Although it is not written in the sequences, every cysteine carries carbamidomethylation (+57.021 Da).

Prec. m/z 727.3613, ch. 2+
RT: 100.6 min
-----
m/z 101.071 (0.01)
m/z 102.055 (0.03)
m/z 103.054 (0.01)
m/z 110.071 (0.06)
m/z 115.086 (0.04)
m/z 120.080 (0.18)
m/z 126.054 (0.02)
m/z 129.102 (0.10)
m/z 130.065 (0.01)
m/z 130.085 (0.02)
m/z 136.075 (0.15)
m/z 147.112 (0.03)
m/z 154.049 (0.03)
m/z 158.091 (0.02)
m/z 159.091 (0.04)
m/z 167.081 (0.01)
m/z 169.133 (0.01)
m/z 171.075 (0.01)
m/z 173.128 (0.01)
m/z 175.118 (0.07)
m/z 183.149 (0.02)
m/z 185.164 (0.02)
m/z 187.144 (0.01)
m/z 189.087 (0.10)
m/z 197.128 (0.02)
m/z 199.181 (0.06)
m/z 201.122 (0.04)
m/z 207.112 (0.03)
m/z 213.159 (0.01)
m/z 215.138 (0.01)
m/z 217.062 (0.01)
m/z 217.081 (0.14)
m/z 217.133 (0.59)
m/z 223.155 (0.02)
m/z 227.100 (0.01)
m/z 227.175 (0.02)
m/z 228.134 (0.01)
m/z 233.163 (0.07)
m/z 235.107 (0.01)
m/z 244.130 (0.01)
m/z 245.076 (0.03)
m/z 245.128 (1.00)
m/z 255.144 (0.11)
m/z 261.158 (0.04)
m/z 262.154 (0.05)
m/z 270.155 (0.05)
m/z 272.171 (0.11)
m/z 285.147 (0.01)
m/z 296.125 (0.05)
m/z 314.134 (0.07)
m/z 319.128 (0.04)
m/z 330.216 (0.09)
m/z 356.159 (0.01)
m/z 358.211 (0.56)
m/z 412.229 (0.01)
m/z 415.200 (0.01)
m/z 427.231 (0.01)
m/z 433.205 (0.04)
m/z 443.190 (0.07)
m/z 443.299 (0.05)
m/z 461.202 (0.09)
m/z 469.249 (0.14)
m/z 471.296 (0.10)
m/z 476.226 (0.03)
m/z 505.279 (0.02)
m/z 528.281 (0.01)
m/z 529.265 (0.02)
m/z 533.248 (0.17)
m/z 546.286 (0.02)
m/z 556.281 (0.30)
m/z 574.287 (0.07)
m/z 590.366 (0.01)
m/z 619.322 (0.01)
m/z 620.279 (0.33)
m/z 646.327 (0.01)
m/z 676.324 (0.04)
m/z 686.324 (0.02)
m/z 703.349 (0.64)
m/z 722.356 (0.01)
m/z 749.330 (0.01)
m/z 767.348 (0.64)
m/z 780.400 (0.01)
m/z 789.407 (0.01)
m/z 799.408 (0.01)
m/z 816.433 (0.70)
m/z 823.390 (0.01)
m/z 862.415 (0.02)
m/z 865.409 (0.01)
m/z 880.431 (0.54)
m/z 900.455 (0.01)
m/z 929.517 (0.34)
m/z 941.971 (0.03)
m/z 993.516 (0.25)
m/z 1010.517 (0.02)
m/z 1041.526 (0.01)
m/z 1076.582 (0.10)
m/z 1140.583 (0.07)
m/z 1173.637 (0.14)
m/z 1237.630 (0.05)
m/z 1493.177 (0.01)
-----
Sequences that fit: {"SEPFIIFSGGM[+15.9949]PR": "99%"}
Mods: oxidation on M11; Formula: C66H100N16O19S; Precursor mass error: +0.6 ppm; Explained intensity: 85%; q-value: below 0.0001; Protein match: LLGL (MEDL_1869, A0A8S3PRL2); Protein positions: 494-506; Protein's organism: Mytilus edulis; Residues the ladder does not order: S1-E2, G10-M11
Fragment matches:
102.055	E immonium
120.080	F immonium
158.091	y1-NH3+
175.118	y1+
189.087	a2+
199.181	internal II-CO
207.112	internal FS-CO
217.081	b2+
217.133	internal PF-CO
227.100	internal EP
227.175	internal II
233.163	internal FI-CO
235.107	internal FS
245.128	internal PF
255.144	y2-NH3+
261.158	internal FI
272.171	y2+
296.125	b3-H2O+
314.134	b3+
358.211	internal PFI
412.229	y4-CH4SO+
433.205	a4+
443.190	b4-H2O+
461.202	b4+
469.249	y5-CH4SO+
471.296	internal PFII
476.226	y4+
533.248	y5+
556.281	y6-CH4SO+
574.287	b5+
619.322	y11++
620.279	y6+
703.349	y7-CH4SO+
767.348	y7+
816.433	b7-H2O+
862.415	y8-H2O+
880.431	y8+
929.517	y9-CH4SO+
993.516	y9+
1076.582	y10-CH4SO+
1140.583	y10+
1173.637	y11-CH4SO+
1237.630	y11+

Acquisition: Sample origin: Mytilus edulis. Experimental condition: material: digestive gland mitochondria; extract: phosphoprotein enrichment; treatment: hypoxia-reoxygenation (10 min anoxia, 15 min reoxygenation). Digestion of the proteins employed trypsin. Acquired on Q Exactive.